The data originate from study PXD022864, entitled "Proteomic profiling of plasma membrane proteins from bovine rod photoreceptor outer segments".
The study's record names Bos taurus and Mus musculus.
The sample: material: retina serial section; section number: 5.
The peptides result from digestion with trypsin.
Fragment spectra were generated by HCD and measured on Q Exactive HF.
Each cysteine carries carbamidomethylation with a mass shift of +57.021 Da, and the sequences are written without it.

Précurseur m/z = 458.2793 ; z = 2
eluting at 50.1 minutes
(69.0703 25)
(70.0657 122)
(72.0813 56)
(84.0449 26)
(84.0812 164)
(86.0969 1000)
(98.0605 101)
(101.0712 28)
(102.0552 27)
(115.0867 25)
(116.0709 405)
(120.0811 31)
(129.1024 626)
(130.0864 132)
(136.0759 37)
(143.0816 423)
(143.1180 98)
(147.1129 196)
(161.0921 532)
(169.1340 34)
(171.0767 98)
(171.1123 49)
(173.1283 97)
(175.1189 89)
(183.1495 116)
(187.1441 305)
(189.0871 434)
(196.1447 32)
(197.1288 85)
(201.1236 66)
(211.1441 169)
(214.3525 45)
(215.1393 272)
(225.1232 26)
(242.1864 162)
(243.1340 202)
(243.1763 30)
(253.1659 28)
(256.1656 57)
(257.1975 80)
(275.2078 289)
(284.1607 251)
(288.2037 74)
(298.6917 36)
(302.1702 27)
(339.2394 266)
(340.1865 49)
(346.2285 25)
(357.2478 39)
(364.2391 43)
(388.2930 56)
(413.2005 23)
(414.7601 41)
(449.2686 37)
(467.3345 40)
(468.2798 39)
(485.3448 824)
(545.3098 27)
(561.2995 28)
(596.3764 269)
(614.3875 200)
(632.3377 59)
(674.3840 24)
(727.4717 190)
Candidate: LTSEKLPK
Match probability: 95%
Calculated monoisotopic mass: 914.5437 Da
Source protein: LRP2-binding protein (LRP2BP, E1B9G6)
Location: 3-10
Organism: Bos taurus
Observed mass: 914.544 Da
Residues whose order the peaks leave open: L1-T2, L6-P7
Peak annotations:
(69.0703 25) "unassigned"
(70.0657 122) "imm. P"
(72.0813 56) "unassigned"
(84.0449 26) "imm. E-H2O"
(84.0812 164) "imm. K-NH3"
(86.0969 1000) "imm. L/I"
(98.0605 101) "unassigned"
(101.0712 28) "unassigned"
(102.0552 27) "imm. E"
(115.0867 25) "unassigned"
(116.0709 405) "unassigned"
(120.0811 31) "unassigned"
(129.1024 626) "y1-H2O"
(130.0864 132) "y1-NH3"
(136.0759 37) "unassigned"
(143.0816 423) "unassigned"
(143.1180 98) "unassigned"
(147.1129 196) "y1"
(161.0921 532) "int. TS-CO"
(169.1340 34) "unassigned"
(171.0767 98) "int. TS-H2O"
(171.1123 49) "unassigned"
(173.1283 97) "unassigned"
(175.1189 89) "unassigned"
(183.1495 116) "int. LP-CO"
(187.1441 305) "a2"
(189.0871 434) "int. TS"
(196.1447 32) "unassigned"
(197.1288 85) "b2-H2O"
(201.1236 66) "unassigned"
(211.1441 169) "int. LP"
(214.3525 45) "unassigned"
(215.1393 272) "b2"
(225.1232 26) "unassigned"
(242.1864 162) "int. KL"
(243.1340 202) "unassigned"
(243.1763 30) "y4++"
(253.1659 28) "unassigned"
(256.1656 57) "unassigned"
(257.1975 80) "unassigned"
(275.2078 289) "unassigned"
(284.1607 251) "b3-H2O"
(288.2037 74) "unassigned"
(298.6917 36) "y5-H2O++"
(302.1702 27) "b3"
(339.2394 266) "y3-H2O"
(340.1865 49) "unassigned"
(346.2285 25) "unassigned"
(357.2478 39) "y3"
(364.2391 43) "unassigned"
(388.2930 56) "unassigned"
(413.2005 23) "b4-H2O"
(414.7601 41) "unassigned"
(449.2686 37) "unassigned"
(467.3345 40) "y4-H2O"
(468.2798 39) "int. EKLP"
(485.3448 824) "y4"
(545.3098 27) "unassigned"
(561.2995 28) "unassigned"
(596.3764 269) "y5-H2O"
(614.3875 200) "y5"
(632.3377 59) "unassigned"
(674.3840 24) "unassigned"
(727.4717 190) "unassigned"